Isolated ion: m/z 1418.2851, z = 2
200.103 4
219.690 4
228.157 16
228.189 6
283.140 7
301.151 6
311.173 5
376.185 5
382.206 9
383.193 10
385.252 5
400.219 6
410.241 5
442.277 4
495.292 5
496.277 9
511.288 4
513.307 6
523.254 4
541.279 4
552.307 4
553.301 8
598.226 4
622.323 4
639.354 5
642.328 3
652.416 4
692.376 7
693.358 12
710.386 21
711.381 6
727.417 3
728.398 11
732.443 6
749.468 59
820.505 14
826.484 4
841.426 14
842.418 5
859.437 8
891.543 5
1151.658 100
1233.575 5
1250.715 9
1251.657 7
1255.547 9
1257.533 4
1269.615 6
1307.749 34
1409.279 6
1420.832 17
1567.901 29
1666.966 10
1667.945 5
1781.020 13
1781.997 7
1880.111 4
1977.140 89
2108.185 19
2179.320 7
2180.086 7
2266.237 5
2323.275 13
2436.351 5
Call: QATVLGSAMPVNVFLGVPYAAPPLGPLR
Confidence in the match: almost certain, 99%
Modified residues: none; Molecular formula: C132H211N33O34S; Calculated monoisotopic mass: 2834.5517 Da; Error: +1.4 ppm; Explained intensity: 81%; Bond coverage: 20 of 27; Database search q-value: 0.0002; Protein match: Carboxylic ester hydrolase (CES5A, F7C7A8); Residues: 44-71; Observed mass: 2834.556 Da
Peak annotations: 385.252: y3 +PLR, 442.277: y4 +G, 652.416: y6 +PL, 749.468: y7 +P, 820.505: y8 +A, 891.543: y9 +A, 1151.658: y11 +PY, 1250.715: y12 +V, 1307.749: y13 +G, 1420.832: y14 +L, 1567.901: y15 +F, 1666.966: y16 +V, 1781.020: y17 +N, 1977.140: y19 +PV, 2108.185: y20 +M, 2266.237: y22 +SA, 2323.275: y23 +G, 2436.351: y24 +L, 200.103: b2 +QA, 301.151: b3 +T, 400.219: b4 +V, 513.307: b5 +L, 728.398: b8 +GSA, 859.437: b9 +M, 732.443: y7-NH3, 283.140: b3-H2O, 382.206: b4-H2O, 383.193: b4-NH3, 495.292: b5-H2O, 496.277: b5-NH3, 552.307: b6-H2O, 553.301: b6-NH3, 639.354: b7-H2O, 710.386: b8-H2O, 841.426: b9-H2O, 842.418: b9-NH3, 1251.657: b13-NH3, 1409.279: prec-H2O++, 311.173: internal PVN, 410.241: internal PVNV

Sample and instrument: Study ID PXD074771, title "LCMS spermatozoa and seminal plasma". Material from Equus caballus was analysed. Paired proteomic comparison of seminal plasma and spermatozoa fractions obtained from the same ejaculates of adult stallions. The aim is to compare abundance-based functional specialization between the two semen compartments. Conditions of this sample: material: seminal plasma. Peptides were generated by digestion with trypsin. Which instrument and fragmentation? Q Exactive HF and HCD.